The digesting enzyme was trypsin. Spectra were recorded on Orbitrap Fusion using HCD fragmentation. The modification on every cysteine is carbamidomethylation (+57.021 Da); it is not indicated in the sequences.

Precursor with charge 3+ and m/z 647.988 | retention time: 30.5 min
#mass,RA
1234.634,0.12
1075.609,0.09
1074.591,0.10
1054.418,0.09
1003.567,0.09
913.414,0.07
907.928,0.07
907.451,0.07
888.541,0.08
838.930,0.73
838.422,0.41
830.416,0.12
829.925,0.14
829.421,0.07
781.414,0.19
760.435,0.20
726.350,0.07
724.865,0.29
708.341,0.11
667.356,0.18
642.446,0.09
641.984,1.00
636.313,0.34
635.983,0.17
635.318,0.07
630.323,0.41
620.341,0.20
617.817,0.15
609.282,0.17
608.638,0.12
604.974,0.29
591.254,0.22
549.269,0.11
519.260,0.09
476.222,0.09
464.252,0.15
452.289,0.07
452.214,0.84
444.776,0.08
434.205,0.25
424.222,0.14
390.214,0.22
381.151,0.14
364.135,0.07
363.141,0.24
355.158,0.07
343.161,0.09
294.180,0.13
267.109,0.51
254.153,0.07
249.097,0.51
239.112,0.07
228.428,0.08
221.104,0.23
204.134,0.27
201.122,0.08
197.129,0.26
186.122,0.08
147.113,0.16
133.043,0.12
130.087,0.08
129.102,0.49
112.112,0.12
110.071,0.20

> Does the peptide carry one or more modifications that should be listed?
Nope.

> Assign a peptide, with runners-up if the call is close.
EHNLDVCADKIKEWGK
Confidence: 0.99

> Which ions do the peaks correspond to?
ion	m/z
y1	147.113
y2	204.134
y3	390.214
y4	519.260
y6	760.435
y7	888.541
y7(2+)	444.776
y8	1003.567
y9	1074.591
y10	1234.634
y10(2+)	617.817
y11(2+)	667.356
y12(2+)	724.865
y13(2+)	781.414
y14(2+)	838.422
y15(3+)	604.974
b2	267.109
b3	381.151
b6	708.341
b9	1054.418
y1-H2O	129.102
y1-NH3	130.087
y2-H2O	186.122
y5-NH3	630.323
y14-H2O(2+)	829.421
y14-NH3(2+)	829.925
b2-H2O	249.097
b3-H2O	363.141
b4-H2O	476.222
b5-H2O	591.254
a2	239.112
prec-H2O(3+)	641.984
int. NLD	343.161
Imm-H	110.071
Imm-C(cam)	133.043
y14(2+)+i	838.930